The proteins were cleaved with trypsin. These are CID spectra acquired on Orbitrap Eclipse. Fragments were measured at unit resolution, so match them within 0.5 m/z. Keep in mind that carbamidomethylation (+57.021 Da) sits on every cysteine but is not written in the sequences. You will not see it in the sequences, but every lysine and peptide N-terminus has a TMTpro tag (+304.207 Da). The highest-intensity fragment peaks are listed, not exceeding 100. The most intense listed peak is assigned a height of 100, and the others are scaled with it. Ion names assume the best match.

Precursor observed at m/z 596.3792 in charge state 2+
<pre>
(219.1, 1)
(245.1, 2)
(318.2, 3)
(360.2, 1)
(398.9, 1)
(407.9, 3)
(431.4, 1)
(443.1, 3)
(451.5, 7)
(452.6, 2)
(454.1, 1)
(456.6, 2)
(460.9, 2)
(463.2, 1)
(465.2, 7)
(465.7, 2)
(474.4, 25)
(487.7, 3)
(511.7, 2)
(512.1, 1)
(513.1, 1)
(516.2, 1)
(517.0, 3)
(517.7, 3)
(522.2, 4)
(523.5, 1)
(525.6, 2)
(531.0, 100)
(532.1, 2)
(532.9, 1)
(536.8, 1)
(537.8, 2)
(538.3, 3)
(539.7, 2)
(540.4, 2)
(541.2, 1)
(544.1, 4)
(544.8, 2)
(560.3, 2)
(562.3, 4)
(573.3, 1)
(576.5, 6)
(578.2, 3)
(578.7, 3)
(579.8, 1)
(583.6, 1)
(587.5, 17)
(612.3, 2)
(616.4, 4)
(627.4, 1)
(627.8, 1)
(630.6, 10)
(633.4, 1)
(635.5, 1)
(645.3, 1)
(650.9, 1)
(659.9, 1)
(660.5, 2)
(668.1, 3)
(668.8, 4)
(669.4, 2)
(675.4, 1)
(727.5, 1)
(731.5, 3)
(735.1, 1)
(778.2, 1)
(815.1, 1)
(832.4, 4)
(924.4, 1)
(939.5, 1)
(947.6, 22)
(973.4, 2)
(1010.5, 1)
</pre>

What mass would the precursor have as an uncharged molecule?
The calculation (m/z − 1.00728) × 2 returns 1190.744 Da.

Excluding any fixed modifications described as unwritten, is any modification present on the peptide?
No reportable modification.

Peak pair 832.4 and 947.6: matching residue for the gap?
Here the gap is 115.2, a match for aspartate (D) with its residue mass of 115.0.

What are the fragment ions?
m/z 245.1: y(2)
m/z 562.3: y(5)
m/z 630.6: b(3)
m/z 731.5: b(4)
m/z 832.4: b(5)
m/z 947.6: b(6)
m/z 443.1: y(4)-H2O
m/z 587.5: prec-H2O 2+

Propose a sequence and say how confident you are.
#1 VLITTDLL (confidence 98%)

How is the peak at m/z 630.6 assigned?
m/z 630.6 is due to b(3), that is, the first 3 residues (VLI), charge 1+.

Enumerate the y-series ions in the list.
y2 and y5.

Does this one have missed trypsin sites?
Zero missed sites.